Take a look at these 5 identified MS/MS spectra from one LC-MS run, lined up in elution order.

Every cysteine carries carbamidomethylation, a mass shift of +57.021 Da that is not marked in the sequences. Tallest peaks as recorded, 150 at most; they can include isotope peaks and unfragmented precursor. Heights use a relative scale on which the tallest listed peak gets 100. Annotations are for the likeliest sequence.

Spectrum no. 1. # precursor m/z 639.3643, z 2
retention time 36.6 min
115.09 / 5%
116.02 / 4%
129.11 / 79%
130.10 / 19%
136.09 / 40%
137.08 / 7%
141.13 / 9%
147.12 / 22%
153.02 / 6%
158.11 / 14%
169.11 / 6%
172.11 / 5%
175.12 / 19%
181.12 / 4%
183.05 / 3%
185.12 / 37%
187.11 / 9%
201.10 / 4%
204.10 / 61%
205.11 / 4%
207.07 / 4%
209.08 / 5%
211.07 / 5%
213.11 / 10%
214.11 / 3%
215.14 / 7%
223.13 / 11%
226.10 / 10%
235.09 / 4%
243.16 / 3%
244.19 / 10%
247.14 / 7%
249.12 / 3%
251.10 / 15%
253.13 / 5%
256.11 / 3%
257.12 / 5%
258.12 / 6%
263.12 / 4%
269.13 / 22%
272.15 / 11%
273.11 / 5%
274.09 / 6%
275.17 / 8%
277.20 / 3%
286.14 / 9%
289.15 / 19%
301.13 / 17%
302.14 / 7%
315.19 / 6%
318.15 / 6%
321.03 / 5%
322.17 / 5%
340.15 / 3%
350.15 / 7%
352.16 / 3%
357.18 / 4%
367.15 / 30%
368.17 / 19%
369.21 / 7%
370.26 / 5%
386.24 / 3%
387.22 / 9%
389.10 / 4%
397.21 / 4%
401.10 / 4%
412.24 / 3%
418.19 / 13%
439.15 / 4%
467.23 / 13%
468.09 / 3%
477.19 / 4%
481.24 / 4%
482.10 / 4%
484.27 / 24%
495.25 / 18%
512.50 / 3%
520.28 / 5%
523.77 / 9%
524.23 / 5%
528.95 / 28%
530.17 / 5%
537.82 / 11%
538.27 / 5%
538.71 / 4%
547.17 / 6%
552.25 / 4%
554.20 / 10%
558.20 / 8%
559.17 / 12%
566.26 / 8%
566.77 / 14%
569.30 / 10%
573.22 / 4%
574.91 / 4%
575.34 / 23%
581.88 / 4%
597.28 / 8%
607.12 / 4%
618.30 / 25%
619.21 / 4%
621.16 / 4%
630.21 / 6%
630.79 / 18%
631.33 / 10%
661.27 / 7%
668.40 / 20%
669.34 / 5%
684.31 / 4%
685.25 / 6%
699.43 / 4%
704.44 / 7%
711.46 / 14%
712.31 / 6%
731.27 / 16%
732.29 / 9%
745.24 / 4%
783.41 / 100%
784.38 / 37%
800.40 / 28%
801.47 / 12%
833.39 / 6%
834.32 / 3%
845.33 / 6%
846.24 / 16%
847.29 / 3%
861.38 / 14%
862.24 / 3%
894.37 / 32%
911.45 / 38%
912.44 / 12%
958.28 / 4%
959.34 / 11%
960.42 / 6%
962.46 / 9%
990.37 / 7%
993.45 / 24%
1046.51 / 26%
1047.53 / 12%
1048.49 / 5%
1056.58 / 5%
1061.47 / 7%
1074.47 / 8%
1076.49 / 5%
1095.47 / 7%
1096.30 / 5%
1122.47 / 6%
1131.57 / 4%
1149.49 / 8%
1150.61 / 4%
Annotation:
129.11,y_1-H2O
136.09,Imm-Y
147.12,y_1
185.12,a_2
187.11,y_2-NH3
204.10,y_2
213.11,b_2
350.15,y_3-NH3
352.16,b_3-NH3
367.15,y_3
467.23,b_4-NH3
468.09,b_4-NH3 isotope
484.27,b_4
495.25,y_4
537.82,b_9^2+
597.28,b_5
668.40,b_6
669.34,b_6 isotope
783.41,b_7
784.38,b_7 isotope
911.45,b_8
912.44,b_8 isotope
1056.58,b_9-H2O
1074.47,b_9
1131.57,b_10
Suggested sequence: VIRDLADKYGK (prob. 99%)

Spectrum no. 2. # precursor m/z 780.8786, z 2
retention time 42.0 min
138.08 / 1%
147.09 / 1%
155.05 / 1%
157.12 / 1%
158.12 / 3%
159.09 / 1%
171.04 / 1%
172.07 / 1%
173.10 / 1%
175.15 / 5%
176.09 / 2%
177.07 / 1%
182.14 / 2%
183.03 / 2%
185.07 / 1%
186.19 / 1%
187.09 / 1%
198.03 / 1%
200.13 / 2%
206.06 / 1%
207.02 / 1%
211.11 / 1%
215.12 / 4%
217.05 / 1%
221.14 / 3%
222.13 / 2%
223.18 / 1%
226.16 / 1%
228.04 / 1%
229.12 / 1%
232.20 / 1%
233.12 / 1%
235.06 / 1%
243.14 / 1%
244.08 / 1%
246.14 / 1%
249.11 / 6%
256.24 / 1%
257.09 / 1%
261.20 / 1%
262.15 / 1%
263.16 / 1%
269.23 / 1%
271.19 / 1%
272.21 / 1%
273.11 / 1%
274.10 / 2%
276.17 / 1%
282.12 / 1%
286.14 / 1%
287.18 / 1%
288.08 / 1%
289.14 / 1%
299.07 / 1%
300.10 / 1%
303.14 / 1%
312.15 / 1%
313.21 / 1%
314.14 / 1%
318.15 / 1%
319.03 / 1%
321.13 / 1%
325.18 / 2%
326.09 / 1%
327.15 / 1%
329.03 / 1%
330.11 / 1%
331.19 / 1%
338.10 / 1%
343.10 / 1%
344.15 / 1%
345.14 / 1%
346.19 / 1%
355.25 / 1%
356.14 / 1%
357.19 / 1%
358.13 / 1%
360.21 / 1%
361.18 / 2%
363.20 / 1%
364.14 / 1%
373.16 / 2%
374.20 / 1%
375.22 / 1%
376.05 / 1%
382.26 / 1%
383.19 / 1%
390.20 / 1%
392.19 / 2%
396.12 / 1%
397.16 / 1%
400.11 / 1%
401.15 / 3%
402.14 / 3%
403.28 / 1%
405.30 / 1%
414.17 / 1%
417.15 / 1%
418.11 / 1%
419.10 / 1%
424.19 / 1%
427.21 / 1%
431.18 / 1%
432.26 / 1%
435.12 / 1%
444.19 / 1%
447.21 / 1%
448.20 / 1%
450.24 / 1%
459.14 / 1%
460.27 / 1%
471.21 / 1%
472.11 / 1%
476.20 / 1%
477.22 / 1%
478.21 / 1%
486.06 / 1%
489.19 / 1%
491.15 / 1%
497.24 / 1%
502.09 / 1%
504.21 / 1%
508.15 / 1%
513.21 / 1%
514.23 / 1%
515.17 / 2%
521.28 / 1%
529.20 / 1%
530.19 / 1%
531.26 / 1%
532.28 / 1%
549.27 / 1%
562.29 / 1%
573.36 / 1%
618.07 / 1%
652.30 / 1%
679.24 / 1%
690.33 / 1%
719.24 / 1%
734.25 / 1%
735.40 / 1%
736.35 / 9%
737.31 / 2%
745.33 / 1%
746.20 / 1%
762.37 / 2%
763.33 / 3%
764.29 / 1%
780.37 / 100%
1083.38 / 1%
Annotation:
147.09,y_1
200.13,a_2
211.11,b_2-NH3
228.04,b_2
262.15,y_2
325.18,b_3-H2O
343.10,b_3
357.19,y_3-H2O
414.17,a_4
424.19,b_4-H2O
471.21,y_4-H2O
489.19,y_4
513.21,b_5
719.24,y_6
Suggested sequence: QVDVATNNTENLDK (prob. 90%)

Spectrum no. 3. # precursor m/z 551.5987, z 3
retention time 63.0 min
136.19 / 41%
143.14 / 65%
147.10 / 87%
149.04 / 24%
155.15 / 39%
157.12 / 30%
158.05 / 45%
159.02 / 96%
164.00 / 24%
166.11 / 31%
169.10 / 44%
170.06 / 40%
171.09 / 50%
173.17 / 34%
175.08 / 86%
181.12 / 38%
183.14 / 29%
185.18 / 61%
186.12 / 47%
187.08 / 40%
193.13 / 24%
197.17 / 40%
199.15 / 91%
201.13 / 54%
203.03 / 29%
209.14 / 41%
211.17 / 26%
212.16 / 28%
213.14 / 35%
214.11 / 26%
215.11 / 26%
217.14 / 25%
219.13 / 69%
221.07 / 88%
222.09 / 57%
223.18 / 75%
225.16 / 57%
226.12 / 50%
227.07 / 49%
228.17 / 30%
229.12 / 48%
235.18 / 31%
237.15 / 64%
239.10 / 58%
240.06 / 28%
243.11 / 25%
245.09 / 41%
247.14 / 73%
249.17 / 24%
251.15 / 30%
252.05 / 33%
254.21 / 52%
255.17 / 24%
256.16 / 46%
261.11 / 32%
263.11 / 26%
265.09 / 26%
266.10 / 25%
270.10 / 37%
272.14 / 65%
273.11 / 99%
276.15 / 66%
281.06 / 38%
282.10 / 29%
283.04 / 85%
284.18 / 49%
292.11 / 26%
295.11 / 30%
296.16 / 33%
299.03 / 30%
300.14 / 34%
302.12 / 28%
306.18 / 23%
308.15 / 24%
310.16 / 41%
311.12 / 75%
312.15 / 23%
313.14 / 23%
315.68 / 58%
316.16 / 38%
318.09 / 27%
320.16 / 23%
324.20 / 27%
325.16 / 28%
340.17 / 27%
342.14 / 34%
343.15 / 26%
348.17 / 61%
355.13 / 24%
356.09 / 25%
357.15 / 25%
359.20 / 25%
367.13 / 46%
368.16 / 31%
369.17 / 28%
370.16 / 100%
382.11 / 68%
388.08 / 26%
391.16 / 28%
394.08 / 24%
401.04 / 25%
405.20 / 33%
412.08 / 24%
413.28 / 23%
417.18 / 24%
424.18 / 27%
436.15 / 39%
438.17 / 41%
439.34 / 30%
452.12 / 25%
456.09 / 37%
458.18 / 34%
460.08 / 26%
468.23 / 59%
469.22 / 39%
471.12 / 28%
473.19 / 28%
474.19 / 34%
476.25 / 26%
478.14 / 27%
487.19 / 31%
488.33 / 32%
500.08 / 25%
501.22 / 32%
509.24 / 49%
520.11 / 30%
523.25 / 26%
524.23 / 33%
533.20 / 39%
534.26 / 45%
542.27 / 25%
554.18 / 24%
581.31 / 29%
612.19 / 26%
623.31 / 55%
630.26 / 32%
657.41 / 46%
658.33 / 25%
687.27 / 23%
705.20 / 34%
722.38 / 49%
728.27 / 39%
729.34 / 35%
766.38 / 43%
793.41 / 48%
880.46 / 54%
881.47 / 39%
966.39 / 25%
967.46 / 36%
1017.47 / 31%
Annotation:
136.19,Imm-Y
147.10,y_1
159.02,Imm-W
273.11,a_2
310.16,y_2
367.13,y_3
468.23,y_4
509.24,y_9^2+
581.31,y_5
766.38,y_7
880.46,y_8
881.47,y_8 isotope
1017.47,y_9
Suggested sequence: NWTYAHNGQLTGYK (prob. 99%)

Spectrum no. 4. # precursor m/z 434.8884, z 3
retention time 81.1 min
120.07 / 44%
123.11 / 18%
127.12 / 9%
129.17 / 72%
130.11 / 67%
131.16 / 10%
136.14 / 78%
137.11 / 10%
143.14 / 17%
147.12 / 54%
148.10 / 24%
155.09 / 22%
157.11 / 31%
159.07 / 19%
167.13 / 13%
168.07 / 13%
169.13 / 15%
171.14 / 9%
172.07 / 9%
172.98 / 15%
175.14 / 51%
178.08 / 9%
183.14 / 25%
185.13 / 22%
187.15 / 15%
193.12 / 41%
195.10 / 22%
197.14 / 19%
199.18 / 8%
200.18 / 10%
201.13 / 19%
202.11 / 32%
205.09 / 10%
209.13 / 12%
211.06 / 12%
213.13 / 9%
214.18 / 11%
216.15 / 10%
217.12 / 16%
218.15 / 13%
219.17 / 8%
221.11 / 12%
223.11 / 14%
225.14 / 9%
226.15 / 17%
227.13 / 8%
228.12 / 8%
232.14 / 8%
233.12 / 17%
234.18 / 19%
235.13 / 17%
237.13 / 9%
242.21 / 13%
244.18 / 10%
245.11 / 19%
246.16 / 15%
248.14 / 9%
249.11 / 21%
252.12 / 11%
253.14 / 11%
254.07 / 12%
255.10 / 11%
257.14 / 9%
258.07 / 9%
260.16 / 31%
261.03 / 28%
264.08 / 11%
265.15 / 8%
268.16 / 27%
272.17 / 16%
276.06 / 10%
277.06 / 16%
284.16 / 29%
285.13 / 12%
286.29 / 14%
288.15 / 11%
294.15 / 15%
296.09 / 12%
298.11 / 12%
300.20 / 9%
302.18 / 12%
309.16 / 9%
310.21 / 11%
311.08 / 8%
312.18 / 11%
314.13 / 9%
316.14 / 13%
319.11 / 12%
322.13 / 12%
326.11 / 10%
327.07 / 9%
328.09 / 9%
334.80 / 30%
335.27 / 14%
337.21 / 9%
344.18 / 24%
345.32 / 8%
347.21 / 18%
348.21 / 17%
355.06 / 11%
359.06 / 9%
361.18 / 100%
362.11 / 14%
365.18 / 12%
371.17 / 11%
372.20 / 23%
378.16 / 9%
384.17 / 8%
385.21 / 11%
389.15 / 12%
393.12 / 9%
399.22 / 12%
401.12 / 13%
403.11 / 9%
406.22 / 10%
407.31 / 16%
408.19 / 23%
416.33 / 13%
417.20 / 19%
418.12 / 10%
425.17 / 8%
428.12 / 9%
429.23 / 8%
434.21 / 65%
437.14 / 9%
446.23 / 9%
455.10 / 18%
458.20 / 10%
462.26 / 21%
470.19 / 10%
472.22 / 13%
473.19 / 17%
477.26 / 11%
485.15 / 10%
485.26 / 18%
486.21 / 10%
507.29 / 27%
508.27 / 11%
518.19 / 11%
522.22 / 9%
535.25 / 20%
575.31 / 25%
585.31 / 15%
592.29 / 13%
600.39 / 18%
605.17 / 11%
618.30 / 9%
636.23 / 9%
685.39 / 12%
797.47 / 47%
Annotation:
120.07,Imm-F
129.17,y_1-H2O
136.14,Imm-Y
147.12,y_1
214.18,b_2
260.16,y_2
372.20,b_4
407.31,y_3
535.25,b_5
636.23,b_6
Suggested sequence: GRASYTMEFLK (prob. 99%)

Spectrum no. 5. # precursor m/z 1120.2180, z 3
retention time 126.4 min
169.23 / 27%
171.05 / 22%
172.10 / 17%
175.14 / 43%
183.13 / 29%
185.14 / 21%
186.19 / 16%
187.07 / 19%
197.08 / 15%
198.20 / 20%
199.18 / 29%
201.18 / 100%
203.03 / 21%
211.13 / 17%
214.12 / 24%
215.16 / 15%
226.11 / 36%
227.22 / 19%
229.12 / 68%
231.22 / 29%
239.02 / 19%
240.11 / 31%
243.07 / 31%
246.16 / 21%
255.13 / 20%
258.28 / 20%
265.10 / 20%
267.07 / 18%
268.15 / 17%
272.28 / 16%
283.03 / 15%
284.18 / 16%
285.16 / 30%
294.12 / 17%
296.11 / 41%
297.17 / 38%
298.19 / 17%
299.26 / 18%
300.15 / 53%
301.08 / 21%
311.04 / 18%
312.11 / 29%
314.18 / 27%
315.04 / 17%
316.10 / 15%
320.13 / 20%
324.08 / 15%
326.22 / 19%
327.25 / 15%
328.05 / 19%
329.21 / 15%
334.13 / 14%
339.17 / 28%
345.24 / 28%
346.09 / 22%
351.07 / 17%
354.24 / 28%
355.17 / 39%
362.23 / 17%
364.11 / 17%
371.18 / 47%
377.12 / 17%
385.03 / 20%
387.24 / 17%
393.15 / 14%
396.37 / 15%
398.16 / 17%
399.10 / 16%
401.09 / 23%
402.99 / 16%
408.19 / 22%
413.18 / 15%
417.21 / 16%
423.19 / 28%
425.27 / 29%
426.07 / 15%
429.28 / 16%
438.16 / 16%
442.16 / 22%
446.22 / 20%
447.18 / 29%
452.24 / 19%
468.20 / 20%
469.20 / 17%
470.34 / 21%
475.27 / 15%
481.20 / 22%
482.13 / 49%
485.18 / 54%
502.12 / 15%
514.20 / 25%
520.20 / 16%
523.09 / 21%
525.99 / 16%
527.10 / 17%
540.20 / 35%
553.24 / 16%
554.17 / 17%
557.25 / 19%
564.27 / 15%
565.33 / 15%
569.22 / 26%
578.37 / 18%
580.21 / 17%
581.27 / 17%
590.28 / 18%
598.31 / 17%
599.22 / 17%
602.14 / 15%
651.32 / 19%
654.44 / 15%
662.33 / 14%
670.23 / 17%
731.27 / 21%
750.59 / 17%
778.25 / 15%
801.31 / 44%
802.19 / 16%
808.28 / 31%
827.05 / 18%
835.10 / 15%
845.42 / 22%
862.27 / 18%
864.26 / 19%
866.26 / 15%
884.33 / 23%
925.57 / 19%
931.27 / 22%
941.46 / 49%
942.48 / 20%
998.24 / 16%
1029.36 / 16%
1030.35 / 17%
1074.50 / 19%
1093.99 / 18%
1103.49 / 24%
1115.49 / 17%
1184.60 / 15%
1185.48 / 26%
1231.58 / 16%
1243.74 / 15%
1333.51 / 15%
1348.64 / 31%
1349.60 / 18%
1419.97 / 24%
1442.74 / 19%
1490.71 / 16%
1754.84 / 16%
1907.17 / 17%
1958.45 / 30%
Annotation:
175.14,y_1
226.11,b_3-NH3
243.07,b_3
300.15,b_4
320.13,y_2-H2O
452.24,b_6-H2O
468.20,y_3-NH3
485.18,y_3
599.22,b_7
670.23,y_5-NH3
801.31,y_6
802.19,y_6 isotope
845.42,b_9
1029.36,y_8
1185.48,y_10
1348.64,y_11
1349.60,y_11 isotope
Suggested sequence: ANGGVAEMDKINQQKAELLYGVIDNSDFYR (prob. 85%)

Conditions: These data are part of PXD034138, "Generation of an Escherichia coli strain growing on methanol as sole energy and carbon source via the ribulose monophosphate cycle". organism=Escherichia coli. Experimental condition: material: cells. Enzyme used for proteolysis: trypsin. Spectra were acquired on Orbitrap Fusion Lumos. Fragment masses are of low resolution, good to about 0.5 m/z.